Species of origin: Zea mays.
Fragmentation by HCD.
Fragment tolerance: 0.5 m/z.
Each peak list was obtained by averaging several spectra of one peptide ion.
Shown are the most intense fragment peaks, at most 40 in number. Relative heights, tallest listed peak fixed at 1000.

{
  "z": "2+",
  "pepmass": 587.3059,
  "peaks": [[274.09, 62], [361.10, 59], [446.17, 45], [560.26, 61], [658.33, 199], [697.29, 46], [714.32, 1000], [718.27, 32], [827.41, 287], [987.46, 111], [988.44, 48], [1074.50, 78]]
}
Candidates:
1) VSC(+57.02)LGPGGLTGR	confident
Chemical formula: C48H84N16O16S
Protein match: DNA-directed RNA polymerase subunit beta (rpoB, P16023)
Species: Zea mays
What each peak is:
446.17 → y4
560.26 → y6
697.29 → y8-NH3
714.32 → y8
827.41 → y9
987.46 → y10
988.44 → y10 iso1
1074.50 → y11